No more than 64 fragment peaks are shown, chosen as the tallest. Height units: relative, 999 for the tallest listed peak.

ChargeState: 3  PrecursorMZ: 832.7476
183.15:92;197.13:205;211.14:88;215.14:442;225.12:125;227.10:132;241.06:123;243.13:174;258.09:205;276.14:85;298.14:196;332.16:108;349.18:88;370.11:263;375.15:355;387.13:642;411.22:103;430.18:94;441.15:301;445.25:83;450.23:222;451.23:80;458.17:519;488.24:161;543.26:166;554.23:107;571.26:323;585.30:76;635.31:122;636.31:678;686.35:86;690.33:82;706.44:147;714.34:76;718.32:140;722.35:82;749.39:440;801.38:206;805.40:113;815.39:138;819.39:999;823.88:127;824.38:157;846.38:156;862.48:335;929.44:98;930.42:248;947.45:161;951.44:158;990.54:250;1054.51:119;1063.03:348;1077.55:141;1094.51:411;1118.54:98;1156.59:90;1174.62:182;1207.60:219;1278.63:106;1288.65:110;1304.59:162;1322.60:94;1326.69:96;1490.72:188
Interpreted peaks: 349.18 -> y3 | 450.23 -> y4 | 636.31 -> y5 | 749.39 -> y6 | 862.48 -> y7 | 990.54 -> y8 | 1077.55 -> y9 | 1174.62 -> y10 | 1288.65 -> y11 | 1490.72 -> y13 | 1063.03 -> y18^2+ | 243.13 -> b2 | 1322.60 -> b11 | 332.16 -> y3-NH3 | 805.40 -> y14-H2O^2+ | 1054.51 -> y18-NH3^2+ | 1118.54 -> y19-H2O^2+ | 225.12 -> b2-H2O | 451.23 -> b4-H2O | 1304.59 -> b11-H2O | 215.14 -> a2
Putative peptide: ELEPLLC[+71.0371]HSDNPSQLIWTSSR - 70%

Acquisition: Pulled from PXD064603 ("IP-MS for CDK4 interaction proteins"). Sample species: Homo sapiens. Flag immunoprecipitation-mass spectrometry was used to find proteins that interact with CDK4, seeking deubiquitinases that control CDK4 stability. HEK-293T cells were transfected with Flag-tagged CDK4 or an empty Flag vector and the anti-Flag pull-downs were compared. Conditions of this sample: strain: HEK-293T; material: cells; genotype: Flag-CDK4 overexpression; treatment: anti-Flag immunoprecipitation; time: 48 h after transfection; extract: Flag M2-agarose pull-down, SDS-PAGE. Proteins were proteolysed with trypsin. The spectra come from Orbitrap Fusion Lumos, and fragmentation was by HCD.